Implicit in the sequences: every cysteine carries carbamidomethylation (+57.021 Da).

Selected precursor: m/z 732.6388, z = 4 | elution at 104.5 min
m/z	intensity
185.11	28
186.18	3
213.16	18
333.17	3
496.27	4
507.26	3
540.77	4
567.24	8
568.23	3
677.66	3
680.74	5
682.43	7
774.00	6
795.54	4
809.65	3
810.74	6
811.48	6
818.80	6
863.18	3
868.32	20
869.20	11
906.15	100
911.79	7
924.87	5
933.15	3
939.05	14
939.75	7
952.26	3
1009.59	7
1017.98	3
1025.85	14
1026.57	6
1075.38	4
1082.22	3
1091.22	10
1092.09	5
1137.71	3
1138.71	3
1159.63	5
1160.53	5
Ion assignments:
333.17	y3
496.27	y4
567.24	y5
682.43	y6
795.54	y7
1009.59	y9
1137.71	y10
818.80	y14++
924.87	y16++
1025.85	y18++
1091.22	y19++
1159.63	y20++
906.15	y24+++
939.05	y25+++
213.16	b2
185.11	a2
868.32	y15++ or y23+++
568.23	y5 13C
Leading candidate: IVLGVQHMSDLVQEQLKDVLDAYASR [near certain, 99%]
Mods: none; Chemical formula: C128H211N35O41S; Monoisotopic mass: 2926.5222 Da; Mass error: +1.3 ppm; Share of listed intensity explained: 71%; Backbone bonds with an ion: 14 of 25; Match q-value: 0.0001; Protein: Phosphate-specific transport system accessory protein PhoU (phoU, A0A1S1P8I1); Organism: Methylorubrum extorquens; Precursor neutral mass: 2926.526 Da; Order not fixed by the main ion series: L3-Q6, S9-D10, L11-V12, Q13-L16, D18-V19, A24-R26

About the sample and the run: Sample: Methylorubrum extorquens PA1. Experimental condition: strain: PA1; material: bacterial cells. The enzyme used for digestion was trypsin. Mass spectrometer Orbitrap Fusion, fragmentation HCD. Fragments were measured at unit resolution, so match them within 0.5 m/z.